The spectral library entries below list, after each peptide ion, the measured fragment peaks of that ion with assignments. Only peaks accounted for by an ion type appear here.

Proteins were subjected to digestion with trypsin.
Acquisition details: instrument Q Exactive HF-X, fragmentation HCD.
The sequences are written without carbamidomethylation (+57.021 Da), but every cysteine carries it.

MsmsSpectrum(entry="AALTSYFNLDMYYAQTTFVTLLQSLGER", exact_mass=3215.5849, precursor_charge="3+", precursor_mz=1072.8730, peak_mz=[120.082, 136.076, 143.082, 175.120, 187.145, 197.130, 200.104, 201.124, 212.104, 215.140, 221.130, 228.135, 230.114, 235.108, 242.151, 249.124, 256.167, 262.120, 299.141, 304.163, 327.134, 330.184, 339.205, 344.158, 348.194, 357.215, 361.184, 363.167, 398.173, 410.137, 426.238, 444.253, 474.270, 544.277, 561.302, 589.300, 607.310, 671.353, 672.339, 689.361, 736.369, 754.381, 802.446, 851.404, 915.532, 981.512, 982.517, 1016.580, 1096.538, 1115.648, 1210.559, 1227.575, 1262.719, 1263.719, 1363.764, 1364.767, 1373.613, 1390.642, 1391.646, 1464.815, 1465.815, 1575.860, 1592.881], intensity=[37, 100, 10, 39, 7, 5, 14, 11, 10, 18, 7, 6, 7, 10, 6, 8, 20, 6, 6, 12, 7, 10, 9, 6, 6, 22, 62, 10, 5, 7, 16, 8, 25, 7, 73, 18, 12, 8, 12, 79, 9, 11, 94, 5, 44, 16, 17, 94, 15, 62, 7, 9, 41, 42, 24, 30, 7, 9, 12, 20, 23, 6, 7], label=["Imm-F", "Imm-Y", "b2", "y1", "internal LT-CO", "internal LT-H2O", "internal AQ", "internal VT", "internal QT-H2O", "internal LT", "internal TF-CO", "internal NL", "internal QT", "internal YA", "internal LQ", "internal TF", "b3", "internal FN", "internal YY-CO", "y2", "internal YY", "internal TFV-H2O", "b4-H2O", "y3-NH3", "internal TFV", "b4", "y3", "internal YAQ", "internal SYF", "internal DMY", "b5-H2O", "b5", "y4", "y5-NH3", "y5", "b6-H2O", "b6", "y6-H2O", "y6-NH3", "y6", "b7-H2O", "b7", "y7", "b8-NH3", "y8", "b9", "b9 13C", "y9", "b10", "y10", "b11-NH3", "b11", "y11", "y11 13C", "y12", "y12 13C", "b12-NH3", "b12", "b12 13C", "y13", "y13 13C", "y14-NH3", "y14"])
Est. probability: 99%

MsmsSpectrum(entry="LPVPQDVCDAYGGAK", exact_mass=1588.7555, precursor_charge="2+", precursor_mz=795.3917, peak_mz=[129.103, 130.087, 136.076, 147.113, 183.150, 201.125, 211.145, 275.173, 310.214, 315.168, 332.197, 341.145, 495.258, 566.297, 583.252, 640.786, 681.327, 841.356, 940.432, 1055.454, 1056.455, 1280.573], intensity=[62, 22, 31, 43, 39, 11, 100, 10, 17, 7, 14, 22, 6, 17, 6, 30, 7, 16, 8, 18, 23, 38], label=["y1-H2O", "y1-NH3", "Imm-Y", "y1", "a2", "y2-NH3", "b2", "y3", "b3", "y4-NH3", "y4", "internal PQD", "y5", "y6", "y11-H2O++", "y12++", "y7", "y8", "y9", "y10", "y10 13C", "y12"])
Est. probability: 99%